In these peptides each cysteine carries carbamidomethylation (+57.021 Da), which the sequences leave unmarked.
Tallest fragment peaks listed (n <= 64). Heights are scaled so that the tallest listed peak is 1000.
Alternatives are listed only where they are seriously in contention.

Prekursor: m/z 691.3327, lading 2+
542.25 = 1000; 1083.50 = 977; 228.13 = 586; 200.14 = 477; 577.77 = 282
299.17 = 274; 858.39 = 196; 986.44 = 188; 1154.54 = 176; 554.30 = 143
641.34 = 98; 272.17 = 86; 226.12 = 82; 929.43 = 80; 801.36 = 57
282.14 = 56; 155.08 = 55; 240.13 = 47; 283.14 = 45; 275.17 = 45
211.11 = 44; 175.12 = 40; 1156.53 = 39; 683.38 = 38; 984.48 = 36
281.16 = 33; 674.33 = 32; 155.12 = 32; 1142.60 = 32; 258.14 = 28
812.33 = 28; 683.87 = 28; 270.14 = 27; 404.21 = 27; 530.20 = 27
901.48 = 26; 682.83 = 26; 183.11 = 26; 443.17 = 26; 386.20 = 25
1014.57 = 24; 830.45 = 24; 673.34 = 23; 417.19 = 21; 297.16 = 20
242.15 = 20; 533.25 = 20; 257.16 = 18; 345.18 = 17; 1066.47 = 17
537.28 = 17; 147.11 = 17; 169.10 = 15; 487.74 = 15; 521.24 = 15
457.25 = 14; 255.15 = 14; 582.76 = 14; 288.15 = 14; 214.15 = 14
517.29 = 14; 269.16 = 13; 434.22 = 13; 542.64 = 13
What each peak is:
155.08 → int PG
169.10 → int AP
175.12 → y1
200.14 → a2
211.11 → b2-NH3
226.12 → int QP
228.13 → b2
255.15 → y2-NH3
272.17 → y2
281.16 → b3-H2O
282.14 → b3-NH3
283.14 → int PGQ
297.16 → int APGA
299.17 → b3
443.17 → int PGAGC
457.25 → y4
530.20 → int PGAGCS
533.25 → y11-H2O^2
542.25 → y11^2
554.30 → y5
577.77 → y12^2
641.34 → y6
801.36 → y7
858.39 → y8
929.43 → y9
986.44 → y10
1066.47 → y11-NH3
1083.50 → y11
1154.54 → y12
Possible sequences: {"NIAPGAGCSPGQPR": "99%"}
Modified residues: only the fixed ones; Matched intensity: 86%; Cleavages seen: 11 of 13; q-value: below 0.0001

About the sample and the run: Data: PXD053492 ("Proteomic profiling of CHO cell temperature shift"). organism=Cricetulus griseus. Recorded for this sample: strain: CHO-K1 (monoclonal antibody producing); material: cells; medium: SFM-II; treatment: 37 °C (no shift). Protease: trypsin. Peptides were fragmented with HCD and the spectra were recorded on Orbitrap Eclipse.